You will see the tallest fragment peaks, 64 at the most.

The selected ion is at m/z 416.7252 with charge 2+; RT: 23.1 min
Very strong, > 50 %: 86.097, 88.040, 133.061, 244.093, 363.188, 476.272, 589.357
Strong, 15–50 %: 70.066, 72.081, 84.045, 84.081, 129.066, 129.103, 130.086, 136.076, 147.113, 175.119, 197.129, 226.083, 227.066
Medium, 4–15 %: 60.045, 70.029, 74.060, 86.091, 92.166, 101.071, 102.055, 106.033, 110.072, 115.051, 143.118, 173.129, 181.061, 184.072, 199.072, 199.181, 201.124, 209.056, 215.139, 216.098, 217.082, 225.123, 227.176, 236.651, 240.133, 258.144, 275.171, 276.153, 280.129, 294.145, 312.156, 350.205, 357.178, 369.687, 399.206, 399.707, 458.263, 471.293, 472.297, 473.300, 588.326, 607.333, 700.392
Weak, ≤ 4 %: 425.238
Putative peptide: DQILSEK
Match confidence: 99%
PTMs: none | Chemical formula: C35H61N9O14 | Calculated monoisotopic mass: 831.4338 Da | Precursor error: +2.5 ppm | Matched intensity: 65% | Bonds covered: 5 of 6 | Protein match: Microtubule-associated protein 1A (Map1a, Q9QYR6) | Protein positions: 1356-1362 | Species: Mus musculus
Fragment matches: 147.113 (y1) | 276.153 (y2) | 363.188 (y3) | 476.272 (y4) | 589.357 (y5) | 244.093 (b2) | 357.178 (b3) | 129.103 (y1-H2O) | 130.086 (y1-NH3) | 258.144 (y2-H2O) | 458.263 (y4-H2O) | 700.392 (y6-NH3) | 350.205 (y6-H2O 2+) | 226.083 (b2-H2O) | 227.066 (b2-NH3) | 88.040 (a1) | 216.098 (a2) | 173.129 (internal LS-CO) | 199.072 (internal SE-H2O) | 199.181 (internal IL-CO) | 201.124 (internal LS) | 217.082 (internal SE) | 227.176 (internal IL) | 60.045 (imm. S) | 84.045 (imm. E-H2O) | 84.081 (imm. K-NH3) | 86.097 (imm. L/I) | 101.071 (imm. Q) | 102.055 (imm. E)

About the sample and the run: The sample was prepared from Mus musculus. Experimental condition: material: brain tryptic digest; dose: 100 ng peptide injected. Digest: trypsin. Recorded with HCD fragmentation (instrument: Q Exactive).